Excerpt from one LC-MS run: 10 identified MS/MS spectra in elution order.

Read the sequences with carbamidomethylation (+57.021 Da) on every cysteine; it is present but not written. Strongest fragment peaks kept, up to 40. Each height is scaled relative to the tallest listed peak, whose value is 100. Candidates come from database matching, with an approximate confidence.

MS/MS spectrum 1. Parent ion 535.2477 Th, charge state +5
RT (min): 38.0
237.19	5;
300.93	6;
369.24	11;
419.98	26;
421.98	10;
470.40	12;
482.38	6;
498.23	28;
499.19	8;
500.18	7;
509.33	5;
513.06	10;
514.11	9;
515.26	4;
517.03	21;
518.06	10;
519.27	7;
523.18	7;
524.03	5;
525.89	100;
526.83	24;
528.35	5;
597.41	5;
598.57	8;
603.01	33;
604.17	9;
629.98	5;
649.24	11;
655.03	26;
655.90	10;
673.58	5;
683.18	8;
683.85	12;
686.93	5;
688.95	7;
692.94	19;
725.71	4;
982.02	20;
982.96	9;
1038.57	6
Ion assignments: 237.19 a2, 369.24 y3, 498.23 y4, 499.19 y4 isotope, 509.33 b8^2+, 597.41 y5, 649.24 y11^2+ or b16-H2O^3+, 655.03 b16^3+, 688.95 b11^2+, 692.94 b17^3+, 982.02 b16^2+, 1038.57 b17^2+
Best match: TYHKNDEEETEVDKEDIVEGHR
Match confidence: 0.90
Mass error: +0.9 ppm

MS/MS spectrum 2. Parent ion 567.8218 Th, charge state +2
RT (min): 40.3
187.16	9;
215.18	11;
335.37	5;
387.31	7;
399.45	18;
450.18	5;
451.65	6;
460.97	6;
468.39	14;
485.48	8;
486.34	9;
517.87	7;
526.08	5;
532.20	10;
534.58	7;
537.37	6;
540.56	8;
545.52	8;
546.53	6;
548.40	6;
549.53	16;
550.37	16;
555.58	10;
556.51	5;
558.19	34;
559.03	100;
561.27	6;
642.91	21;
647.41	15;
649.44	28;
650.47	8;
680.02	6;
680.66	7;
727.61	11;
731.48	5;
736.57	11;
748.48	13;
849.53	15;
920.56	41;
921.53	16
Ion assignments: 187.16 a2, 215.18 b2, 335.37 y3, 387.31 b4, 460.97 y9^2+, 468.39 b5-H2O, 486.34 b5, 548.40 y5, 559.03 p-H2O^2+, 649.44 y6, 650.47 y6 isotope, 731.48 y7-NH3, 748.48 y7, 849.53 y8, 920.56 y9, 921.53 y9 isotope
Best match: TLATVTNVTSK
Match confidence: 0.99
Mass error: -0.1 ppm
Species: Magallana gigas

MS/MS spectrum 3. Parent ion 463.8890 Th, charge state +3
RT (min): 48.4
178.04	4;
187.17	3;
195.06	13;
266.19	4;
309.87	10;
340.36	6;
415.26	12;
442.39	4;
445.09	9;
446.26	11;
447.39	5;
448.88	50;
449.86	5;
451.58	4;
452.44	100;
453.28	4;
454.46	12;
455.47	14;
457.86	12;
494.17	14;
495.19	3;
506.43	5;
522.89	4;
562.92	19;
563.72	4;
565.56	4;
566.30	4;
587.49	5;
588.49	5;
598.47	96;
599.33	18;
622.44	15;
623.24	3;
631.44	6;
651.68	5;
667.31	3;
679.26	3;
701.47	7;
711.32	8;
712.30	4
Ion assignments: 195.06 b2, 266.19 b3, 309.87 y4^2+, 415.26 b10^3+, 445.09 y10^3+ or y3-NH3, 448.88 y6^2+, 457.86 p-H2O^3+, 494.17 b5, 495.19 b5 isotope, 506.43 y7^2+, 562.92 y8^2+, 598.47 y9^2+, 622.44 b10^2+
Best match: GHALDYDRWEK
Match confidence: 0.99
Mass error: -1.5 ppm

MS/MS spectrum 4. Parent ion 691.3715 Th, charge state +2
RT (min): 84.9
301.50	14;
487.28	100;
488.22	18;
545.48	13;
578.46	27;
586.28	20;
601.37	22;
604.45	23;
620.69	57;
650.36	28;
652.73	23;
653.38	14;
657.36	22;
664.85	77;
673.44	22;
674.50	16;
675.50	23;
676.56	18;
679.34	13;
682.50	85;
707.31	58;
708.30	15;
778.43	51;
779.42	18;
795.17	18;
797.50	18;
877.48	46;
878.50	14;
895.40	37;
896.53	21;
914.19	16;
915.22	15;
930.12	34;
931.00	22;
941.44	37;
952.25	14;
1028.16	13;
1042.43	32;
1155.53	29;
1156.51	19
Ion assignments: 487.28 y4, 488.22 y4 isotope, 578.46 y10^2+, 586.28 b5-H2O, 604.45 b5, 650.36 y5, 657.36 b6-H2O, 675.50 b6, 682.50 p-H2O^2+, 707.31 y6, 708.30 y6 isotope, 778.43 y7, 779.42 y7 isotope, 877.48 b8-H2O, 878.50 b8-H2O isotope, 895.40 b8, 896.53 b8 isotope, 941.44 y8, 1042.43 y9, 1155.53 y10, 1156.51 y10 isotope
Best match: ILLTYAGYPDQK
Match confidence: 0.99
Mass error: -0.3 ppm

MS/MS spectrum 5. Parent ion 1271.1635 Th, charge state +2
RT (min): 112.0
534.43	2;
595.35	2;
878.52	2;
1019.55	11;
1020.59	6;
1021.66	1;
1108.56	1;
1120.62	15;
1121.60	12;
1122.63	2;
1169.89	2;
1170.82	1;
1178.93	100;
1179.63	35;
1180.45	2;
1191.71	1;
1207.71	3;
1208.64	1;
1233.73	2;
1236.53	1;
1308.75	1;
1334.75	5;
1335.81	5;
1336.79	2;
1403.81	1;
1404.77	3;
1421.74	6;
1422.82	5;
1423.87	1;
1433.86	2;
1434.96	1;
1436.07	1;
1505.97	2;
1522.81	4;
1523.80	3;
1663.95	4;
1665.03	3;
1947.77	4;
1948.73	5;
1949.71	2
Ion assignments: 534.43 y4, 595.35 b6, 878.52 b9, 1019.55 y9, 1020.59 y9 isotope, 1108.56 b11, 1120.62 y10, 1121.60 y10 isotope, 1169.89 y22-H2O^2+, 1178.93 y22^2+, 1179.63 a12, 1207.71 b12, 1208.64 b12 isotope, 1233.73 y11, 1308.75 b13, 1334.75 y12, 1335.81 y12 isotope, 1404.77 b14-NH3, 1421.74 b14, 1422.82 b14 isotope, 1505.97 b15-NH3, 1522.81 b15, 1523.80 b15 isotope, 1663.95 y15, 1665.03 y15 isotope
Best match: ANPPSQPSVTEVTITPTTADFIVR
Match confidence: 0.90
Mass error: +0.1 ppm
Species: Magallana gigas

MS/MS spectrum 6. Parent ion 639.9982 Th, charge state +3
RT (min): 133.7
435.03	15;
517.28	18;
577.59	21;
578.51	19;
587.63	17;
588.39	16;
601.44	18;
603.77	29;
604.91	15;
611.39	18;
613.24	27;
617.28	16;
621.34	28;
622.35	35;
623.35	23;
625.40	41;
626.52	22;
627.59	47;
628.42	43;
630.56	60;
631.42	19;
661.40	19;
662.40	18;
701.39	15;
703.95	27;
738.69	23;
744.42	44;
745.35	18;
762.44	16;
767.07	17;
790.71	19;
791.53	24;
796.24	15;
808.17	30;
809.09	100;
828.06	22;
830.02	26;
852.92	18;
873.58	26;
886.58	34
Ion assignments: 517.28 y4, 603.77 y10^2+, 625.40 b6, 626.52 b6 isotope, 701.39 b13^2+, 703.95 y12^2+, 744.42 y6, 745.35 y6 isotope, 809.09 y14^2+, 830.02 b15^2+, 873.58 y15^2+, 886.58 b16^2+
Best match: GDEPILSYEAVVQQELK
Match confidence: 0.90
Mass error: -0.2 ppm

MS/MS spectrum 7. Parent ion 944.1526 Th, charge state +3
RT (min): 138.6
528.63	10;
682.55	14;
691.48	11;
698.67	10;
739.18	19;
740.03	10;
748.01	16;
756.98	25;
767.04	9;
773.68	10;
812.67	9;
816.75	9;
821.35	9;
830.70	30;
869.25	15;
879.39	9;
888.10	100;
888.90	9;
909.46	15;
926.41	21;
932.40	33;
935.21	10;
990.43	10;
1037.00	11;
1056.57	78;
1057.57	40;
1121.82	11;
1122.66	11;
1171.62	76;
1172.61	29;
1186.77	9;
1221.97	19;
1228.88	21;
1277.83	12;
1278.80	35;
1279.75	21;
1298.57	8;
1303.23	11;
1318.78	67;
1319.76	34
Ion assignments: 691.48 b14-H2O^2+, 748.01 b15-H2O^2+, 756.98 b15^2+, 767.04 y14^2+, 773.68 y7, 830.70 b16^2+, 888.10 b17^2+, 1056.57 y10, 1057.57 y10 isotope, 1171.62 y11, 1172.61 y11 isotope, 1228.88 b24^2+, 1298.57 b13, 1318.78 y12, 1319.76 y12 isotope
Best match: VAANKPDELGDTSTLFDPSVVDAIVEK
Match confidence: 0.90
Mass error: +2.7 ppm

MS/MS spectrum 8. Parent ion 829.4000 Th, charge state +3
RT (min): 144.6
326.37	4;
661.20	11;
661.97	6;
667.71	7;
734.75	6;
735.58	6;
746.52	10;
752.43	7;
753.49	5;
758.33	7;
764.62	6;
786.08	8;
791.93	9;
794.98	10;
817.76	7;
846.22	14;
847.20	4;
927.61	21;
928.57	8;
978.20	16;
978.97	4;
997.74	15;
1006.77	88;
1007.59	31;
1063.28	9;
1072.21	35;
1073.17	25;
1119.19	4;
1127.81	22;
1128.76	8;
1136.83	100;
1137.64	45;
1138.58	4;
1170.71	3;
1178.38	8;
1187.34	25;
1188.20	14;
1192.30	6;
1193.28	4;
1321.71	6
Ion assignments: 667.71 y12^2+, 758.33 y20^3+, 786.08 y21-H2O^3+ or y21-NH3^3+, 791.93 y21^3+, 846.22 y15^2+, 927.61 y16^2+, 978.20 y17^2+, 997.74 y18-H2O^2+, 1006.77 y18^2+, 1063.28 y19-H2O^2+, 1072.21 y19^2+, 1127.81 y20-H2O^2+, 1136.83 y20^2+, 1170.71 b21^2+, 1187.34 y21^2+
Best match: ITEMGTYDELLSHDGAFAQFLK
Match confidence: 0.90
Mass error: -2.2 ppm

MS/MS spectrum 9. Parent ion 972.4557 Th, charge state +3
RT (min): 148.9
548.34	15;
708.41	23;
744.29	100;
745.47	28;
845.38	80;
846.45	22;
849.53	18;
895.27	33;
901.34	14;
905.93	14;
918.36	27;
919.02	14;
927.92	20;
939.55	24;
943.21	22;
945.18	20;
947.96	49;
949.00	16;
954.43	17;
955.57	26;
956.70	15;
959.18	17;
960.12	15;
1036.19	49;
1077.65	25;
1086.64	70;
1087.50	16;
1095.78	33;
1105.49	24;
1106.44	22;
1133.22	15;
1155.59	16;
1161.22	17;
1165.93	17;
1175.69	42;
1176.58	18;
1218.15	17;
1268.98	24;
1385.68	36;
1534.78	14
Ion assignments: 548.34 b4, 708.41 b5, 744.29 y6, 745.47 y6 isotope, 845.38 y7, 846.45 y7 isotope, 849.53 b15^2+, 905.93 b16^2+, 918.36 b7, 1036.19 b18^2+, 1077.65 b19-H2O^2+, 1086.64 b19^2+, 1105.49 y9, 1175.69 y21-H2O^2+, 1534.78 b14
Best match: TLFWCPITNAGSEGYLEMTPEEELK
Match confidence: 0.90
Mass error: +1.6 ppm

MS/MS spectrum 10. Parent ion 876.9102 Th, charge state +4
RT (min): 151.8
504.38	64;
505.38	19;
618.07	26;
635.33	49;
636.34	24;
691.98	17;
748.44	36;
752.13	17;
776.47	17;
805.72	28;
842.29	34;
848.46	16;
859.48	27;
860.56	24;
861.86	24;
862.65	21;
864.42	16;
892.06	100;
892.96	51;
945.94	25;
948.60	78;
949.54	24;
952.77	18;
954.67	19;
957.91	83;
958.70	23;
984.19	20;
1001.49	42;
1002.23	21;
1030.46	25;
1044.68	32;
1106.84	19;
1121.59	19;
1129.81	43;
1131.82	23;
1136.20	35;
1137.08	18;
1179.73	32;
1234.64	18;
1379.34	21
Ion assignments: 504.38 y5, 505.38 y5 isotope, 635.33 y6, 636.34 y6 isotope, 748.44 y7, 805.72 y15^2+, 859.48 y8-NH3, 861.86 y16^2+, 892.06 b17^2+, 948.60 b18^2+, 954.67 y18^2+, 984.19 b19^2+, 1121.59 b11, 1129.81 b21^2+, 1136.20 y21^2+, 1234.64 b12, 1379.34 b26^2+
Best match: VPAFESASGDCLFESNAIAQYVSNAQLMGANSR
Match confidence: 0.90
Mass error: +0.9 ppm

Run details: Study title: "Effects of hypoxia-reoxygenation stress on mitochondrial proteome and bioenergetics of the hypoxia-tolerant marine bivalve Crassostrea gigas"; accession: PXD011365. The sample analysed here came from Magallana gigas. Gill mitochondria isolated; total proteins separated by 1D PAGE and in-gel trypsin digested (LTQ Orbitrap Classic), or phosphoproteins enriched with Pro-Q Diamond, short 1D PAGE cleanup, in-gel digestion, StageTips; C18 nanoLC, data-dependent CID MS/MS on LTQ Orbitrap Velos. The sample: material: gill mitochondria; extract: phosphoprotein-enriched mitochondrial proteins. enzyme=trypsin. Method used for fragmentation: CID. Fragment masses are of low resolution, good to about 0.5 m/z.